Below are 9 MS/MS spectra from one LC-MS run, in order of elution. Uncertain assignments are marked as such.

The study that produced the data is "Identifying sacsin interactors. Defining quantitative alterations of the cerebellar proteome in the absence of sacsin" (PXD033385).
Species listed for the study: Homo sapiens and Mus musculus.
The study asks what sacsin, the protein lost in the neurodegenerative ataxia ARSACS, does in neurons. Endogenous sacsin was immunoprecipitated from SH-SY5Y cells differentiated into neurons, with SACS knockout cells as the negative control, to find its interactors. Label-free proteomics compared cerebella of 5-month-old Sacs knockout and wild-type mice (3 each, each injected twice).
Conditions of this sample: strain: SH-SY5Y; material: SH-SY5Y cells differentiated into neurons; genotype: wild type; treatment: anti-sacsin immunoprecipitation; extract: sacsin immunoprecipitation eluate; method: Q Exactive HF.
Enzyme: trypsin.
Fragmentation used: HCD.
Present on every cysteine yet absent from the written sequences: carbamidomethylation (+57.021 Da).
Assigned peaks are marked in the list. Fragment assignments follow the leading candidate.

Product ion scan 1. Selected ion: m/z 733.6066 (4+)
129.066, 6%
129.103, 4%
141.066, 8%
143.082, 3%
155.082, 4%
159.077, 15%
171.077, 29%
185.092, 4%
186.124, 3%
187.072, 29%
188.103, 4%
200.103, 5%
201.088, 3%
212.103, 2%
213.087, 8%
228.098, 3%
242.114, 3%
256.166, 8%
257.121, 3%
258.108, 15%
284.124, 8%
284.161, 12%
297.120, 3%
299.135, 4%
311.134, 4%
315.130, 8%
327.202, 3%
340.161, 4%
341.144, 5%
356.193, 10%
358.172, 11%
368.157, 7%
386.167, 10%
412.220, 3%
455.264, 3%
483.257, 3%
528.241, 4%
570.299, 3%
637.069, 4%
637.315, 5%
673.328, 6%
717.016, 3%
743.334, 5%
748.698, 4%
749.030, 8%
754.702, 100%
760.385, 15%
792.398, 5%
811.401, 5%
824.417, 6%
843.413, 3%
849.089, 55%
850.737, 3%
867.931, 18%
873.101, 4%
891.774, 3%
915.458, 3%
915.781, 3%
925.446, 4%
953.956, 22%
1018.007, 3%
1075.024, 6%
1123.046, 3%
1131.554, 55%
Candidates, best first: not identified

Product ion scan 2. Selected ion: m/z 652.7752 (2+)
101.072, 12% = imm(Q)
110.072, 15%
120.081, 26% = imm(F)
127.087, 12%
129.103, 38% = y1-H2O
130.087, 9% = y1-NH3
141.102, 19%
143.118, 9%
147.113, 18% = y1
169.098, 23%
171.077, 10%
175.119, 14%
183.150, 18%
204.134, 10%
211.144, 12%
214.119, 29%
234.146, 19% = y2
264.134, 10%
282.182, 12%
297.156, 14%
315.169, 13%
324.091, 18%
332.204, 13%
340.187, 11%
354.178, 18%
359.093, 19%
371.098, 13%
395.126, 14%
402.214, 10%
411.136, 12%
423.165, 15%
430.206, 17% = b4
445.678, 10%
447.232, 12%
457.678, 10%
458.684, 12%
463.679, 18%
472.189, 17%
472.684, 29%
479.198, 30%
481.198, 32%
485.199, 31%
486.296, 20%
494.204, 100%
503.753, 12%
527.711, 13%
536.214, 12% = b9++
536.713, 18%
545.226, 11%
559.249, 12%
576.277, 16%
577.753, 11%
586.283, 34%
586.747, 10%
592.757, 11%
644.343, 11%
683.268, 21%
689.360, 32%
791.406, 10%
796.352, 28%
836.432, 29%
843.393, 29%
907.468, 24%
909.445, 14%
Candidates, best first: {"ASRDEIFAQSK with an iron(III) ion in place of three protons (+52.911 Da); the site is not settled": "toss-up"}

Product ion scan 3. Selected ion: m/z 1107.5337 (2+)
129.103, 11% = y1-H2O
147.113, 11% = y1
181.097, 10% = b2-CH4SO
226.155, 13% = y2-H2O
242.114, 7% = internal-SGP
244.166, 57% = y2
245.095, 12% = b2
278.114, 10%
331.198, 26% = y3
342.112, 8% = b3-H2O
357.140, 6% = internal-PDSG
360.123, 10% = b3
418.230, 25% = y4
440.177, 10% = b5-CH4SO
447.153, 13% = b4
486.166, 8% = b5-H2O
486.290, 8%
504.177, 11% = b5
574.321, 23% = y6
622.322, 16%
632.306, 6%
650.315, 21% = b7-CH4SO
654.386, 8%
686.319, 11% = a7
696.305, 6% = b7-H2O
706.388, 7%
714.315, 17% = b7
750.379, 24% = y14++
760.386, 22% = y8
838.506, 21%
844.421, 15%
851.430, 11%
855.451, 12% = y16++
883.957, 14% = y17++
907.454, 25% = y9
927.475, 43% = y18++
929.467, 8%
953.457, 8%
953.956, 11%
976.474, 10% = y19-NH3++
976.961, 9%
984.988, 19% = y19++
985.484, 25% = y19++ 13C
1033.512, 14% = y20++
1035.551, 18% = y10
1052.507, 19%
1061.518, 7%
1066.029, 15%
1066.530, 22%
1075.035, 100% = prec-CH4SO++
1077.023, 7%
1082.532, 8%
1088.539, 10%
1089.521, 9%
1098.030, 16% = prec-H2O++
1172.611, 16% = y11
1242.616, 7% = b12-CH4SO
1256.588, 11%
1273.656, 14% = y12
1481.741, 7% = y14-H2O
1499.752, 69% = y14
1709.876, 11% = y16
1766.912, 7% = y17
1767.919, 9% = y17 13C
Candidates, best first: {"M[Oxidation]PDSGPLPETHKFGEGVSSPK via the M+1 peak": "very likely", "MP[Oxidation]DSGPLPETHKFGEGVSSPK via the M+1 peak": "long shot"}
These differ only in where the modification sits.

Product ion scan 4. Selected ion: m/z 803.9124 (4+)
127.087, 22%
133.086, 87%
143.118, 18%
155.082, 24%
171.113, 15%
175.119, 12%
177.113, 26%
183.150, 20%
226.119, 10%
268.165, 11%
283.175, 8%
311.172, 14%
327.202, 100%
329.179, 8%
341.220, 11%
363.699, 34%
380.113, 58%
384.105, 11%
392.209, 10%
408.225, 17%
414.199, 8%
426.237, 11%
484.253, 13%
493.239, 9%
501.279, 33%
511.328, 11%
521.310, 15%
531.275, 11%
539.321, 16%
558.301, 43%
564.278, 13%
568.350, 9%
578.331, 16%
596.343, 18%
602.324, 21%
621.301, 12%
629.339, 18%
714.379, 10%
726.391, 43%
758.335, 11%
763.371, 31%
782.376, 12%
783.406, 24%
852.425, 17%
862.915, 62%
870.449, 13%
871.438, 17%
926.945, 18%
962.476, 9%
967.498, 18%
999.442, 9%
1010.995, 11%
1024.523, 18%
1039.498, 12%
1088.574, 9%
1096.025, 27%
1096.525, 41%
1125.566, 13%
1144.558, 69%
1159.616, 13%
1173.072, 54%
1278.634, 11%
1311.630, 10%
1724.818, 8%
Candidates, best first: none found

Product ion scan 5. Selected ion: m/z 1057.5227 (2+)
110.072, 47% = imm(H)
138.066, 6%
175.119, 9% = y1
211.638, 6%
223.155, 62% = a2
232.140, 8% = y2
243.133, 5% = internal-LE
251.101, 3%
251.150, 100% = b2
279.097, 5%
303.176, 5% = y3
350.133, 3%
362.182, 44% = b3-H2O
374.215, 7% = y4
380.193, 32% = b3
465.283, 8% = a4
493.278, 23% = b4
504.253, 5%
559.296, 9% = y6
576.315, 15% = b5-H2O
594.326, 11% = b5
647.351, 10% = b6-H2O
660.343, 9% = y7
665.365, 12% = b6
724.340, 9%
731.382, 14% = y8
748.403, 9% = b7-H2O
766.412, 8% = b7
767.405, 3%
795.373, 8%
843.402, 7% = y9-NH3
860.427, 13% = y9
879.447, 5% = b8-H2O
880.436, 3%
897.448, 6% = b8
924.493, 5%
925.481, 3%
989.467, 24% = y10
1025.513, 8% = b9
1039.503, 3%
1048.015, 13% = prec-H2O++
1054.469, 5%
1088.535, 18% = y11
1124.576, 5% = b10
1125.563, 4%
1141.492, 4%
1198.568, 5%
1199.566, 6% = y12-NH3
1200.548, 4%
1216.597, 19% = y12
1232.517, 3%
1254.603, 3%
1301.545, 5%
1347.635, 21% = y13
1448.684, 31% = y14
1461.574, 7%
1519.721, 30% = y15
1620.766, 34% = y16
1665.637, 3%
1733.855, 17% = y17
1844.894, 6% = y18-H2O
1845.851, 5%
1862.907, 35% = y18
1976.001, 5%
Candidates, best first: {"HLELTATMQVEEATGQAAGR via the M+1 peak": "near certain"}

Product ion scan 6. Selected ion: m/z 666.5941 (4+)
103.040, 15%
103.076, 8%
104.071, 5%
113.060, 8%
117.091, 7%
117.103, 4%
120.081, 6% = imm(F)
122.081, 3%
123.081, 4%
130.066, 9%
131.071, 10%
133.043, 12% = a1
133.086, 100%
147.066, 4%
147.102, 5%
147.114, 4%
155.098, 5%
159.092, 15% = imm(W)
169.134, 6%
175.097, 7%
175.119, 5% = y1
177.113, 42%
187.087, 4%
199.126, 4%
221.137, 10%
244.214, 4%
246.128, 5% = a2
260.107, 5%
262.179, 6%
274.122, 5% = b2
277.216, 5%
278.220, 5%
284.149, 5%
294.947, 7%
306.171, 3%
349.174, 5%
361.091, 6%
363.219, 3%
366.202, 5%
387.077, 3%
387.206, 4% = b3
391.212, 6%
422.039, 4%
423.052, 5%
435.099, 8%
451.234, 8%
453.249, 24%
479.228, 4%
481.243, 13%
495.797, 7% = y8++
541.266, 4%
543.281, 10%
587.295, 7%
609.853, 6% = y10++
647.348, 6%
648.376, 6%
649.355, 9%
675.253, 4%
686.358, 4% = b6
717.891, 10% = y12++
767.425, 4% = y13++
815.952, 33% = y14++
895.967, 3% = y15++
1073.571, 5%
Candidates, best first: {"CLIAEVWCPVTDLDSIQFALRR via the M+1 peak": "near certain"}

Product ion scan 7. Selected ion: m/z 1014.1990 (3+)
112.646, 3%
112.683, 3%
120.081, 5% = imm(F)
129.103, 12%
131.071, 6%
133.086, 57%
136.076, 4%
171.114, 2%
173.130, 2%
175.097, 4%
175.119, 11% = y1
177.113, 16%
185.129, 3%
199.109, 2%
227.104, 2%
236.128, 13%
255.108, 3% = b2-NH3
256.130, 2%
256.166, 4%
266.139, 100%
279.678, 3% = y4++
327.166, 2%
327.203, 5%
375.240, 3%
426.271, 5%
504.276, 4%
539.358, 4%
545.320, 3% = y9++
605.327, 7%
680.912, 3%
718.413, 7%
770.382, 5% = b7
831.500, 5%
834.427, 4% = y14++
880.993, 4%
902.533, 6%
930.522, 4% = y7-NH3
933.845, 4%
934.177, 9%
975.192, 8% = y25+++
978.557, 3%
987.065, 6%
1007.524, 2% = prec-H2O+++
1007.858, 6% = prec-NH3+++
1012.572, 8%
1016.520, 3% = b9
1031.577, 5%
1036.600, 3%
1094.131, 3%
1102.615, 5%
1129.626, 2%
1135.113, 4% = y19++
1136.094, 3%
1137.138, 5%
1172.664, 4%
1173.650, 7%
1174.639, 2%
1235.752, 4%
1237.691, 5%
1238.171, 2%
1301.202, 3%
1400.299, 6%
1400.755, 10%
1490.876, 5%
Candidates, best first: {"DRVGVQDFVLLENFTSEAAFIENLRR via the M+2 peak": "toss-up"}

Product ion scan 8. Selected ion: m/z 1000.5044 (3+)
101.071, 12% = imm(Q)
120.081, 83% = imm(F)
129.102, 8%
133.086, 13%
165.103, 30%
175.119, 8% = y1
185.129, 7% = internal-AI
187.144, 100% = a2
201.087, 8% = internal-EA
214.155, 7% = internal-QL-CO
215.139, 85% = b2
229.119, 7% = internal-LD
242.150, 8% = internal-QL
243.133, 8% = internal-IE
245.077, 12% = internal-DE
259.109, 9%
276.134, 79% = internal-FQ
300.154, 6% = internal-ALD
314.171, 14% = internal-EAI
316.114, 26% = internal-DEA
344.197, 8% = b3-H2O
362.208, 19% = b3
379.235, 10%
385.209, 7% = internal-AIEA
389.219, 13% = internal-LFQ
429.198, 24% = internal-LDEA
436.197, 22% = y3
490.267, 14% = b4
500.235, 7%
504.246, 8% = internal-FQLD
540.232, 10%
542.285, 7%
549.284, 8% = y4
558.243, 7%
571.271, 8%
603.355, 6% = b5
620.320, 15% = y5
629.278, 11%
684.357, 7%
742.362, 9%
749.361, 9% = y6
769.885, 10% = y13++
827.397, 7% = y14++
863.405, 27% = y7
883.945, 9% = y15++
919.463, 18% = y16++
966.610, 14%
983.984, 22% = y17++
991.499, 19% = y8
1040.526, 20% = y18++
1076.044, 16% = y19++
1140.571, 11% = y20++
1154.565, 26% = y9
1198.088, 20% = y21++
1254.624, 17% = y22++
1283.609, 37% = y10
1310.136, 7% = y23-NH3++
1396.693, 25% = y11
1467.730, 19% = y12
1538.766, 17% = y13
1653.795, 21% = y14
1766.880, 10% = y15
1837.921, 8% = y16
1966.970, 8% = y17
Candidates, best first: {"TLFQLDEAIEALDAAIEYKNEAITCR via the M+2 peak": "near certain"}

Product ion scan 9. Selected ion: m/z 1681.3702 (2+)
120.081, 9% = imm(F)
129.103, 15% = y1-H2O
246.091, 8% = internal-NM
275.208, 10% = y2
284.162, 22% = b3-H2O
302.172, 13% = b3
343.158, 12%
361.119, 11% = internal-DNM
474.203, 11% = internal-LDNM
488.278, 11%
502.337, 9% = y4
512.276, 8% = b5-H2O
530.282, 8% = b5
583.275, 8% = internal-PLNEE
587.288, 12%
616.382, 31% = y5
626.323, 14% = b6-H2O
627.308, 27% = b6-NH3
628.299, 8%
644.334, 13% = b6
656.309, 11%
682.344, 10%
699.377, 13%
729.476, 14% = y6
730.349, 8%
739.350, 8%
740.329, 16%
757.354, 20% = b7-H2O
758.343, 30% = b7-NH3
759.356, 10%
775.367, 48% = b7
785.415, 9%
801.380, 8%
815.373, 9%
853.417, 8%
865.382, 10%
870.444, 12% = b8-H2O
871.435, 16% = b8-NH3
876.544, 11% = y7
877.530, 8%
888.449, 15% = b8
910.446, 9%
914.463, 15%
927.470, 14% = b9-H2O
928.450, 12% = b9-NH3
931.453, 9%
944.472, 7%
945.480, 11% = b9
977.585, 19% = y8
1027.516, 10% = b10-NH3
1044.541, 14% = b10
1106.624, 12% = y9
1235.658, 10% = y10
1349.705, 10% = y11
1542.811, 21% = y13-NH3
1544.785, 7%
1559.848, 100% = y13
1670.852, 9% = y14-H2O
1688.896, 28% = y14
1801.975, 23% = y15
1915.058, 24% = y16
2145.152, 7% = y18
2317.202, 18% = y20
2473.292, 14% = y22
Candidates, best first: {"TSLLDNMIGVGDMVLLEPLNEETFINNLKK via the M+1 peak": "near certain"}